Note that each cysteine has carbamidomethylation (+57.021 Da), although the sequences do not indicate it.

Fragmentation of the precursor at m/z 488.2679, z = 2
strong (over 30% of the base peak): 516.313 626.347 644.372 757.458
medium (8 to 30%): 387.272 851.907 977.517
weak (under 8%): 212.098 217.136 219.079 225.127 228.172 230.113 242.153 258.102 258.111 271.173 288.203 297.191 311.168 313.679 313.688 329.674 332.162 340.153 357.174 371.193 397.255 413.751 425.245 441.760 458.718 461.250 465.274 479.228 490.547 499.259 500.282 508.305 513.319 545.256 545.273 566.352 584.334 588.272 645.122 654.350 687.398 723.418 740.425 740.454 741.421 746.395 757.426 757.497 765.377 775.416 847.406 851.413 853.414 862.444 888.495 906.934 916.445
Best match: SMIQEVLR (prob. 99%)
Modified residues: none
Formula: C41H74N12O13S
Error: -0.7 ppm
Cleavages seen: 6 of 7
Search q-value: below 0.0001
From protein: Magnesium and cobalt efflux protein corC-like protein (CCNA_00369, A0A0H3C5Q3)
Protein positions: 202-209
Organism: Caulobacter vibrioides
Order not fixed by the main ion series: L7-R8
Assigned peaks: 288.203 (y2), 387.272 (y3), 516.313 (y4), 644.372 (y5), 757.458 (y6), 888.495 (y7), 219.079 (b2), 332.162 (b3), 271.173 (y2-17), 313.688 (y5-18^2), 740.425 (y6-17), 357.174 (int. QEV), 371.193 (int. IQE)

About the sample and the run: The sample originates from Caulobacter vibrioides NA1000. Sample details: strain: NA1000; material: whole cells. Proteolysis: trypsin. MS used: timsTOF Pro.